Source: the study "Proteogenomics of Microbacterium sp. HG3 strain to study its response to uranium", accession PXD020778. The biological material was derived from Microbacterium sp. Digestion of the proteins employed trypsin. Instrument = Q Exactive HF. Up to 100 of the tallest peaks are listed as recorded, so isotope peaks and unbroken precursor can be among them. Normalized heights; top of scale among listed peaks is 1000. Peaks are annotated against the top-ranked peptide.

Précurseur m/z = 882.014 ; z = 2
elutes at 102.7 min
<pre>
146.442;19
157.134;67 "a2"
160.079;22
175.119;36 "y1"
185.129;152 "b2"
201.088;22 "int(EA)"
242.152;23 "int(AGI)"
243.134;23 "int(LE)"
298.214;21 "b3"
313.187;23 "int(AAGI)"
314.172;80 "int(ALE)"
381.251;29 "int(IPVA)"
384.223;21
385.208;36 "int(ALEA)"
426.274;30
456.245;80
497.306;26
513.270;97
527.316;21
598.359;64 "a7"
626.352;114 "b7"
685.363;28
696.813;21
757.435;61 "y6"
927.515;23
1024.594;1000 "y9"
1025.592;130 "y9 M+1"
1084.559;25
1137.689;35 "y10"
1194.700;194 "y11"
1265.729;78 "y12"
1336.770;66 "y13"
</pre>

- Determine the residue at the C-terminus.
  The residue is arginine (R).

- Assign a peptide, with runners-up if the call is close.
  IALEAAGIPVAPWVTVR
Assignment confidence: firm, 99%

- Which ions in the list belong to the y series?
  y1, y6, y9, y10, y11, y12 and y13.

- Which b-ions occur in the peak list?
  b2, b3 and b7.

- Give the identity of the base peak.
  Identity of m/z 1024.594: y9 - the last 9 residues (PVAPWVTVR), charge 1+.